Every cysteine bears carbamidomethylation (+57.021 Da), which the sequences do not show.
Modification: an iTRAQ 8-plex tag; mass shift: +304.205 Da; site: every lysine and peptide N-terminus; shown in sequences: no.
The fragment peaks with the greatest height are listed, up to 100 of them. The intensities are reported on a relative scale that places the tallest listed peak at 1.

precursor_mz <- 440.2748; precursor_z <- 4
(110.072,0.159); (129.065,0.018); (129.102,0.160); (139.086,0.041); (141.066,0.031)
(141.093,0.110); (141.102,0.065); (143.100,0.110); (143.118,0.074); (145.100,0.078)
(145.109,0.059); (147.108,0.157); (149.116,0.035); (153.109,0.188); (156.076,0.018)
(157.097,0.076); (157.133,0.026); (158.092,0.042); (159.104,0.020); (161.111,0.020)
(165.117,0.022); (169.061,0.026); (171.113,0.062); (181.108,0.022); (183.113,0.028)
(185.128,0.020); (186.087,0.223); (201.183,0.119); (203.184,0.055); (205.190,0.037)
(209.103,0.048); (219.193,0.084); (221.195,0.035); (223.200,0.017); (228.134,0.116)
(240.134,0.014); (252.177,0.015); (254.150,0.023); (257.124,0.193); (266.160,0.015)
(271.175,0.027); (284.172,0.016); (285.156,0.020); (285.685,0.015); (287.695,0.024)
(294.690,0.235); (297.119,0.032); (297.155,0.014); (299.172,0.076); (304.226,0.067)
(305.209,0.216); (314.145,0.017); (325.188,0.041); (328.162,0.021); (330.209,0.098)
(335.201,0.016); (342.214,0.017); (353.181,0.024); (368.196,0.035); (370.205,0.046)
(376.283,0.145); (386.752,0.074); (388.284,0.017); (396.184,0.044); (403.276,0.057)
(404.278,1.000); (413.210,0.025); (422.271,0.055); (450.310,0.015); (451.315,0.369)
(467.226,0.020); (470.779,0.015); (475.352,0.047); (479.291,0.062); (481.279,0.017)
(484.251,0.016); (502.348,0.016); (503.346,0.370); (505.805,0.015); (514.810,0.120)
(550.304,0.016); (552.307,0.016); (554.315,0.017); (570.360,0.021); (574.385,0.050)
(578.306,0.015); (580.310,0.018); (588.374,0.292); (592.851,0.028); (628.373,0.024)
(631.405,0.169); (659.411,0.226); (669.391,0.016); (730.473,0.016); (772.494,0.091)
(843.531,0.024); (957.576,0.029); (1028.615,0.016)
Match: VVAGVANALAHK (confidence 99%)
Elemental formula: C65[13C]14H136N22[15N]2O20
Monoisotopic mass: 1757.0773 Da
Explained intensity: 71%
Cleavages seen: 11 of 11
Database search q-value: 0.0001
Precursor neutral mass: 1757.070 Da
Order not shown by the fragments: none
Fragment ions: imm(H) = 110.072, int AG = 129.065, int GV-CO = 129.102, int VA-CO = 143.118, int GV = 157.097, int AL-CO = 157.133, int AN-CO = 158.092, int VA = 171.113, int AH-CO = 181.108, int AL = 185.128, int AN = 186.087, int AH = 209.103, int VAG = 228.134, int ANA = 257.124, int VAN = 285.156, y2^2+ = 294.690, int NAL = 299.172, tag ion = 305.209, y3^2+ = 330.209, int ANAL = 370.205, a1 = 376.283, y4^2+ = 386.752, b1 = 404.278, y5^2+ = 422.271, y1 = 451.315, y6-NH3^2+ = 470.779, a2 = 475.352, y6^2+ = 479.291, b2 = 503.346, y7^2+ = 514.810, b3 = 574.385, y2 = 588.374, y9^2+ = 592.851, y10^2+ = 628.373, b4 = 631.405, y3 = 659.411, y11-NH3^2+ = 669.391, b5 = 730.473, y4 = 772.494, y5 = 843.531, y6 = 957.576, y7 = 1028.615

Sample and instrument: Species: Homo sapiens. Conditions of this sample: material: uterosacral ligament connective tissue. The proteins had been digested by trypsin. Instrument = Q Exactive.